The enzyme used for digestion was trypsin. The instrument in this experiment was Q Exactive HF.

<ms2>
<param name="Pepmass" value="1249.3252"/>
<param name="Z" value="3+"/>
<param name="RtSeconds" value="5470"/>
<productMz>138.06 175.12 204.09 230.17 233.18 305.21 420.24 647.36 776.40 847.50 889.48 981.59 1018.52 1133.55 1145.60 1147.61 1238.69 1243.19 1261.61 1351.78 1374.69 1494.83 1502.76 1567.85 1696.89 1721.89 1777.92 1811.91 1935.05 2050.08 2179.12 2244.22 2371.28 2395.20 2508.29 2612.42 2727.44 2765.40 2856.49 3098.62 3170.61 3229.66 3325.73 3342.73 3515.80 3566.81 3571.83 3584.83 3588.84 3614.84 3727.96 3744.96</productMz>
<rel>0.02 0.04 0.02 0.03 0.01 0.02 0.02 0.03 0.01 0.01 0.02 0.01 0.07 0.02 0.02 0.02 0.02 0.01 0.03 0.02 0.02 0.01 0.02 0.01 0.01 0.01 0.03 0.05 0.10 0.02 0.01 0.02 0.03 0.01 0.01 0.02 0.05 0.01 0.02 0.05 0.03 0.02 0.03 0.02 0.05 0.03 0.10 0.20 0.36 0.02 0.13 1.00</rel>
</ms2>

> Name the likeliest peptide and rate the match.
[+304.2071]-DK[+304.2071]EQELSEEDK[+304.2071]QLQDELEMLVER, high

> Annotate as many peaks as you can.
y1 (175.12); y5 (647.36); y6 (776.40); y7 (889.48); y8 (1018.52); y9 (1133.55); y10 (1261.61); y11 (1374.69); y12 (1502.76); y13 (1935.05); y14 (2050.08); y15 (2179.12); y17 (2395.20); y18 (2508.29); y20 (2765.40); b1 (420.24); b3 (981.59); b5 (1238.69); b6 (1351.78); b8 (1567.85); b9 (1696.89); b10 (1811.91); b11 (2244.22); b13++ (1243.19); b22 (3571.83); b20-H2O (3325.73); b22-NH3++ (1777.92); intact tag (305.21)

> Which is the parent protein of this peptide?
26S proteasome non-ATPase regulatory subunit 2 (Psmd2, Q4FZT9), residues 40 to 62.